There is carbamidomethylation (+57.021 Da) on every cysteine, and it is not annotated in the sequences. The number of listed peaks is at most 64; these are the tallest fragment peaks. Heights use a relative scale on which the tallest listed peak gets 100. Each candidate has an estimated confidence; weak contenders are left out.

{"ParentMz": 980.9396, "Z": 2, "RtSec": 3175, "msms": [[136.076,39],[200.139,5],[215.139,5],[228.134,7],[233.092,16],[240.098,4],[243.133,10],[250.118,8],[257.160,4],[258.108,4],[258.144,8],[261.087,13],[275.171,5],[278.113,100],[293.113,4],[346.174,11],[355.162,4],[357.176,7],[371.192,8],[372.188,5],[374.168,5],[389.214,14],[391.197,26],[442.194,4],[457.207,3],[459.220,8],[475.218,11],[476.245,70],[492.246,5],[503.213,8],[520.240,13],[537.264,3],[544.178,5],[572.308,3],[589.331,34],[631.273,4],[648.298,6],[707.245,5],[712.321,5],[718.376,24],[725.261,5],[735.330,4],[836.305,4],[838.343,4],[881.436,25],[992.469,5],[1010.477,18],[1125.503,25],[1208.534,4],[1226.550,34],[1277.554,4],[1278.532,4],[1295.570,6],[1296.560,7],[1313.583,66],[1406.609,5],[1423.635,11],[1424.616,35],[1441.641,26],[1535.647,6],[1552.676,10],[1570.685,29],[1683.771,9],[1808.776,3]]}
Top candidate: YNLEQSTDEYEISNQK (prob. 99%)
Modified residues: none
Chemical formula: C83H125N21O34
Theoretical neutral mass: 1959.8698 Da
Cleavages seen: 13 of 15
From protein: SusD/RagB family protein (PBR_0284, D8DV05)
Position in protein: 488-503
Species: Segatella baroniae
Residues whose order the peaks leave open: Y1-N2, Q15-K16
Labelled peaks: y2 at 275.171, y3 at 389.214, y4 at 476.245, y5 at 589.331, y6 at 718.376, y7 at 881.436, y8 at 1010.477, y9 at 1125.503, y10 at 1226.550, y11 at 1313.583, y12 at 1441.641, y13 at 1570.685, y14 at 1683.771, b2 at 278.113, b3 at 391.197, b4 at 520.240, b5 at 648.298, b6 at 735.330, y2-H2O at 257.160, y2-NH3 at 258.144, y3-NH3 at 372.188, y4-NH3 at 459.220, y5-NH3 at 572.308, y8-H2O at 992.469, y10-H2O at 1208.534, y11-H2O at 1295.570, y11-NH3 at 1296.560, y12-H2O at 1423.635, y12-NH3 at 1424.616, y12-H2O++ at 712.321, y13-H2O at 1552.676, b2-NH3 at 261.087, b3-NH3 at 374.168, b4-NH3 at 503.213, b5-NH3 at 631.273, a2 at 250.118, a4 at 492.246, int NL-CO at 200.139, int LE-CO at 215.139, int NL at 228.134, int EQ-H2O at 240.098, int LE at 243.133, int EQ at 258.108, int EY at 293.113, int NLE at 357.176, int LEQ at 371.192, imm Y at 136.076

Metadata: The specimen is from Segatella baroniae B14. Digestion protease: trypsin. The instrument in this experiment was Q Exactive HF; ions were fragmented by HCD.